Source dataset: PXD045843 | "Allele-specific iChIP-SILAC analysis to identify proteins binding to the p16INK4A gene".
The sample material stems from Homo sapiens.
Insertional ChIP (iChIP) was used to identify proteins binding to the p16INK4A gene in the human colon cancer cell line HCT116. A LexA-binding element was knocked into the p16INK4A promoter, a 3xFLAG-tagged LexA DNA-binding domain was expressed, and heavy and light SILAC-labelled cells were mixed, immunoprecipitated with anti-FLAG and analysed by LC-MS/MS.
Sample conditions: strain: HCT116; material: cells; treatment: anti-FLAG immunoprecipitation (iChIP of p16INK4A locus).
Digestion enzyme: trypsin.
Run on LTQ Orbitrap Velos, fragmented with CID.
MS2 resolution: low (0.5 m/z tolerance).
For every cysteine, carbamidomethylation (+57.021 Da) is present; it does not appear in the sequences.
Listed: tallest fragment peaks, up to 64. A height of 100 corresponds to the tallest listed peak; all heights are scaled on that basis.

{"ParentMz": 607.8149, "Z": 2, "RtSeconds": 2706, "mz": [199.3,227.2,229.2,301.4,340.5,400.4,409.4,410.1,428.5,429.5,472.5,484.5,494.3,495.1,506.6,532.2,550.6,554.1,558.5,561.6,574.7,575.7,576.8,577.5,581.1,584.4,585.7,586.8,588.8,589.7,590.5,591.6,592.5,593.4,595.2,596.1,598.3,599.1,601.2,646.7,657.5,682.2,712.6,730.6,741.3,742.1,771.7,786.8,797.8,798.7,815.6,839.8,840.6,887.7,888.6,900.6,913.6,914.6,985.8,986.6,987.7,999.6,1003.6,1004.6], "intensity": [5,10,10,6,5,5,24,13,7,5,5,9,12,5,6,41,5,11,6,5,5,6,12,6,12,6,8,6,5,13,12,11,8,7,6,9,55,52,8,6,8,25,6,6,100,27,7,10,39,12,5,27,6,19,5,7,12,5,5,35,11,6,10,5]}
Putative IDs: unassigned